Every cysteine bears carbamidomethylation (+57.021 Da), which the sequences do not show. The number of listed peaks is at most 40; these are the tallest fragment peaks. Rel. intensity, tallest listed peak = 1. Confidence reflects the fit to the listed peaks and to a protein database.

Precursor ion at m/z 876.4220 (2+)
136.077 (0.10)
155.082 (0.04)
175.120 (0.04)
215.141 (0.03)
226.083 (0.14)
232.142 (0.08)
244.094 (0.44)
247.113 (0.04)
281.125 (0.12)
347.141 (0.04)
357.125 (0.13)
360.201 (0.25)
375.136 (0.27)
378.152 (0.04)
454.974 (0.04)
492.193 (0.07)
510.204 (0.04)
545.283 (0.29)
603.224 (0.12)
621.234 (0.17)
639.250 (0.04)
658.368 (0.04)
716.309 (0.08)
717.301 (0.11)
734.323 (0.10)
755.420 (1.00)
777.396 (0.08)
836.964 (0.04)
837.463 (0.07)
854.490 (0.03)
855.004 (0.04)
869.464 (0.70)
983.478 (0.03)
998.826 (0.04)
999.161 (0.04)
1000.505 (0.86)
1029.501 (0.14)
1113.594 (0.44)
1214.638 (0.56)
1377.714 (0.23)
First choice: ENMYTIMNPIGQGAGR (99%)
Modifications: none; Monoisotopic mass: 1750.8131 Da; Precursor mass error: +9.3 ppm; Matched intensity: 84%; Bonds covered: 12 of 15; Protein match: Single-stranded DNA-binding protein 4 (SSBP4, Q9BWG4); Location: 287-302; Species: Homo sapiens
Peaks accounted for:
  175.120 y1
  232.142 y2
  360.201 y4
  545.283 y6
  658.368 y7
  755.420 y8
  869.464 y9
  1000.505 y10
  1113.594 y11
  1214.638 y12
  1377.714 y13
  244.094 b2
  375.136 b3
  639.250 b5
  983.478 y10-NH3
  226.083 b2-H2O
  357.125 b3-H2O
  621.234 b5-H2O
  734.323 b6-H2O
  347.141 a3
  215.141 internal-TI
  510.204 internal-NMYT
  136.077 imm(Y)

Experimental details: Sample organism: Homo sapiens. Fragmentation technique: HCD.